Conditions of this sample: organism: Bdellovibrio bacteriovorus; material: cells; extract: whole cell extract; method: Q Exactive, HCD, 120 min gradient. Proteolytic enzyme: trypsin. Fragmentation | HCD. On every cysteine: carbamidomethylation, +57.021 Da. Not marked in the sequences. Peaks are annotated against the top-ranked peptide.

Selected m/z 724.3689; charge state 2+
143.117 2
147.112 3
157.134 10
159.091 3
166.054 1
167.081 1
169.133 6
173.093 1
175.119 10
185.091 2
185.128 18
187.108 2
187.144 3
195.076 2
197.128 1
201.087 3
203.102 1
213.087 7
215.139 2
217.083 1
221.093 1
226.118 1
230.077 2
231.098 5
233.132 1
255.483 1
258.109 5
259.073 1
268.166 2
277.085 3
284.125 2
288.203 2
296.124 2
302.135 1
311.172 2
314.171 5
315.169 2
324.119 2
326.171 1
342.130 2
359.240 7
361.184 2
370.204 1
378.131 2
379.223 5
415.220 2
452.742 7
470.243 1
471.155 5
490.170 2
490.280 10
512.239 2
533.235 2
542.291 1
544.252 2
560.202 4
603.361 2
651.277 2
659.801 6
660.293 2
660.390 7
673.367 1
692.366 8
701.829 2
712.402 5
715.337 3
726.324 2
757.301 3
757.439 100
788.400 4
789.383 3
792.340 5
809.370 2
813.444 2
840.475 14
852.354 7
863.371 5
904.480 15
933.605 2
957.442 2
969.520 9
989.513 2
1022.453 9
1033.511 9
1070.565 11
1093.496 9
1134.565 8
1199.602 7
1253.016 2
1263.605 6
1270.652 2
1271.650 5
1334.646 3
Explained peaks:
175.119 → y1 +R
288.203 → y2 +L
359.240 → y3 +A
490.280 → y4 +M
603.361 → y5 +L
660.390 → y6 +G
757.439 → y7 +P
379.223 → y7^2+
904.480 → y8 +M(+15.99)
452.742 → y8^2+
1033.511 → y9 +E
1134.565 → y10 +T
1263.605 → y11 +E
1334.646 → y12 +A
185.128 → b2 +IA
314.171 → b3 +E
415.220 → b4 +T
840.475 → y8-CH4SO
969.520 → y9-CH4SO
1070.565 → y10-CH4SO
1199.602 → y11-CH4SO
1270.652 → y12-CH4SO
157.134 → a2
692.366 → p-CH4SO^2+
173.093 → internal AE-CO
201.087 → internal AE
203.102 → internal ET-CO
213.087 → internal ET-H2O
231.098 → internal ET
259.073 → internal EM(+15.99)-H2O
268.166 → internal PGL
277.085 → internal EM(+15.99)
284.125 → internal AET-H2O
302.135 → internal AET
378.131 → internal TEM(+15.99)
470.243 → internal PGLMA
Shortlist:
* IAETEM(+15.99)PGLMALR, 99%
Matched intensity: 66%
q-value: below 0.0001
Protein match: Adenosylhomocysteinase (ahcY, Q6MNC0)
Organism: Bdellovibrio bacteriovorus
Precursor neutral mass: 1446.723 Da
Apparently also in the isolation window: EGAVAGIGFDGDADR (2+), giving b3 258.109, y3 361.184, y5 533.235, y8 852.354, y10 1022.453, y11 1093.496